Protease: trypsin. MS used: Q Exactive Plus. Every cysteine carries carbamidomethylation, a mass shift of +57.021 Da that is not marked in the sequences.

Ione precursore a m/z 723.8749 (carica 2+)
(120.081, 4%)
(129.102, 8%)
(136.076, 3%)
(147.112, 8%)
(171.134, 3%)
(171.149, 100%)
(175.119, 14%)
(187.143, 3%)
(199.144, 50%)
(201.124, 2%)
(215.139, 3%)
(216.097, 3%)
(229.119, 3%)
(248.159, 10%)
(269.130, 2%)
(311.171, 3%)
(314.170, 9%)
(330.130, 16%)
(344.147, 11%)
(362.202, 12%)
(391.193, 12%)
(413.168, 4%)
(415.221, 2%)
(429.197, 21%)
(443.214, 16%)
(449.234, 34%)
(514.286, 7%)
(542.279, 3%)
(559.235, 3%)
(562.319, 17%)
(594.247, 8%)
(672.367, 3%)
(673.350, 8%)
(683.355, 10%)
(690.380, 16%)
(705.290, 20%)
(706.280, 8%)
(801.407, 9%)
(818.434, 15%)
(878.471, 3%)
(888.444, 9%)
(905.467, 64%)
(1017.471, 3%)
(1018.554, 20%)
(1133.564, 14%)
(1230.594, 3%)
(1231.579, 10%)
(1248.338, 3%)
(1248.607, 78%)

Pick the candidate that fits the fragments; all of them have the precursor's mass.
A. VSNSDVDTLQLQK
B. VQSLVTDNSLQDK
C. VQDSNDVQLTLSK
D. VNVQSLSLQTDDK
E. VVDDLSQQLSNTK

E

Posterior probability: 0.99
Marked peaks:
ion	m/z
a2+	171.149
y11+	1248.607
y8+	905.467
b2+	199.144
y4+	449.234
b4+	429.197
y9+	1018.554
y5+	562.319
int(VDD)	330.130
y6+	690.380
int(VDDL)	443.214
y7+	818.434
y10+	1133.564
y3+	362.202
int(DDL)	344.147
y2+	248.159
y11-NH3+	1231.579
y8-NH3+	888.444
y7-NH3+	801.407
b3+	314.170
y1+	147.112
y1-H2O+	129.102
y6-NH3+	673.350
a5+	514.286
b5+	542.279
y11-H2O+	1230.594
int(DL)	229.119
y6-H2O+	672.367
int(SQ)	216.097
int(LS)	201.124